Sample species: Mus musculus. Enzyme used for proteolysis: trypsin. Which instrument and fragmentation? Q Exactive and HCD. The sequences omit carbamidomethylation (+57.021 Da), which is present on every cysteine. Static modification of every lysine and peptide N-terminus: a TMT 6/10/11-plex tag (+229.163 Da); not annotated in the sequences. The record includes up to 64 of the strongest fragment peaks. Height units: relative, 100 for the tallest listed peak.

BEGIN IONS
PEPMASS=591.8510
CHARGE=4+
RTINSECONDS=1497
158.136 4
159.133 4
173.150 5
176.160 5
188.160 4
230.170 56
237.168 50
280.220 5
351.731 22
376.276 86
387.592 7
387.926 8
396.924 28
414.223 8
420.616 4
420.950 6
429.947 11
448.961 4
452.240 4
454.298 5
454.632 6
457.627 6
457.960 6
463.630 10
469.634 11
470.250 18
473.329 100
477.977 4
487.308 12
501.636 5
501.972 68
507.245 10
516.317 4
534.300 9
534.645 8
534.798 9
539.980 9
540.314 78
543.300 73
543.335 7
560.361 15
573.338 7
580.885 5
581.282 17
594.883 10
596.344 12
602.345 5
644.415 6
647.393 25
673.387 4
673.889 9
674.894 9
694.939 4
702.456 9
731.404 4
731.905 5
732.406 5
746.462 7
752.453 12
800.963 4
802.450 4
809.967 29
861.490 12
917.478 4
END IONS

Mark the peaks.
376.28 [y1] | 473.33 [y2] | 237.17 [y2(2+)] | 560.36 [y3] | 647.39 [y4] | 746.46 [y5] | 861.49 [y6] | 702.46 [b2] | 351.73 [b2(2+)] | 594.88 [b4(2+)] | 396.92 [b4(3+)] | 644.42 [b5(2+)] | 429.95 [b5(3+)] | 694.94 [b6(2+)] | 463.63 [b6(3+)] | 752.45 [b7(2+)] | 501.97 [b7(3+)] | 809.97 [b8(2+)] | 540.31 [b8(3+)] | 573.34 [b9(3+)] | 602.35 [b10(3+)] | 543.34 [y3-NH3] | 800.96 [b8-H2O(2+)] | 487.31 [int KE] | 230.17 [cleaved tag]

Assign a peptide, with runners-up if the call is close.
- KDKEVTDDVSSPK (99%)

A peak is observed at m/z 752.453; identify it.
m/z 752.453 is b7(2+): the first 7 residues (KDKEVTD), charge 2+.

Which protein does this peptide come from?
Triadin (Trdn, E9Q9K5), residues 632 to 644.